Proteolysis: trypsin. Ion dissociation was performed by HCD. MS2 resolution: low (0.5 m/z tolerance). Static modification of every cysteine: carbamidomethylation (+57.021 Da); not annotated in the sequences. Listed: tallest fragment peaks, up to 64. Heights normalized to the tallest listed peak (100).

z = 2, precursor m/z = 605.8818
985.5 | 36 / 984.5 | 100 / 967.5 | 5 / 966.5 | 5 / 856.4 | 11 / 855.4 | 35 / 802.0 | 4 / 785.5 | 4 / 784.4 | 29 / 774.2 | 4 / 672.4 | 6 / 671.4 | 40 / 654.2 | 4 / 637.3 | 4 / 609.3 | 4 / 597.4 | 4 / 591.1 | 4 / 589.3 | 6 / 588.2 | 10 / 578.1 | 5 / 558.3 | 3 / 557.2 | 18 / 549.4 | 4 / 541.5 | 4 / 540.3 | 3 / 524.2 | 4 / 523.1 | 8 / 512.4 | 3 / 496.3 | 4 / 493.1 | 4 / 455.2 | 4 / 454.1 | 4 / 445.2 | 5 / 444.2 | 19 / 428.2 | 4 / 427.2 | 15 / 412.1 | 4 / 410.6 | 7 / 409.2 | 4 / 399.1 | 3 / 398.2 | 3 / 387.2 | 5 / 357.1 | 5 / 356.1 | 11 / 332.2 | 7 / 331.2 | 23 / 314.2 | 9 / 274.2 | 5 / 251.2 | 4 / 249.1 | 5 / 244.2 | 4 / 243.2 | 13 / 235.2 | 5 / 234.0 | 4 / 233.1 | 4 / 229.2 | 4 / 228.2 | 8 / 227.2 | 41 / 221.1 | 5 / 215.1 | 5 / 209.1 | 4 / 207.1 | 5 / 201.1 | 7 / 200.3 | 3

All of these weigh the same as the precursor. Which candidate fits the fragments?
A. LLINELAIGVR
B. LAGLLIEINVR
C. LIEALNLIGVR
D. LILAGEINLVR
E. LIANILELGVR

The answer is C. A count of matched b and y ions gives 9 for A, 3 for B, 15 for C, 7 for D and 8 for E.

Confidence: 99%
Fragment assignments: b2-H2O 209.1, b2 227.2, y2 274.2, y3 331.2, b3 356.1, b4-H2O 409.2, b4 427.2, y4 444.2, y4 13C 445.2, y5 557.2, y5 13C 558.3, b6-NH3 637.3, y6 671.4, y6 13C 672.4, y7 784.4, y7 13C 785.5, y8 855.4, y8 13C 856.4, y9-H2O 966.5, y9-NH3 967.5, y9 984.5, y9 13C 985.5